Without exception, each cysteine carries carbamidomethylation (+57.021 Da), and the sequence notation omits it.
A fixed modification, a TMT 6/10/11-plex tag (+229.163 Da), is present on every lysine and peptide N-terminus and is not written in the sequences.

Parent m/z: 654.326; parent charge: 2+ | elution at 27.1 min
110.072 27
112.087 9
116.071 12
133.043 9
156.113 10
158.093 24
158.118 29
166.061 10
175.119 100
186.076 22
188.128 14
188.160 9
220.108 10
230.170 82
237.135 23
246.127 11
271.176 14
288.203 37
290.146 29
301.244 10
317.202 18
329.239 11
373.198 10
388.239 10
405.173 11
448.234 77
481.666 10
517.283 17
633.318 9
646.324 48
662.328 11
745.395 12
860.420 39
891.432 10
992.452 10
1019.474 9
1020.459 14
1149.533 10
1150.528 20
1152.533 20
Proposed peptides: {"SAEEVDCLR": 0.99}
Molecular formula: C50[13C]4H91N14[15N]O20S; Backbone bonds with an ion: 8 of 8; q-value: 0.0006; Species: Mus musculus
Peak identities: 112.087 is R-NH3 immonium | 133.043 is C(cam) immonium | 158.093 is y1-NH3 | 175.119 is y1 | 230.170 is whole tag | 271.176 is y2-NH3 | 288.203 is y2 | 317.202 is b1 | 388.239 is b2 | 448.234 is y3 | 517.283 is b3 | 646.324 is b4 | 662.328 is y5 | 745.395 is b5 | 860.420 is b6 | 992.452 is a7 | 1020.459 is b7

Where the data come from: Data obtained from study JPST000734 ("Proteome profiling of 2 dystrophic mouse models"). The origin of the sample is Mus musculus. Sample conditions: strain: C57BL/6 background; material: tibialis anterior muscle; health: mixed: healthy and Duchenne muscular dystrophy models; time: 80 weeks of age; multiplexed genotypes: wild type, mdx, mdx52 (3 mice each); fraction: IEF fraction 23. The peptides result from digestion with trypsin. Spectra from Q Exactive, fragmentation method HCD.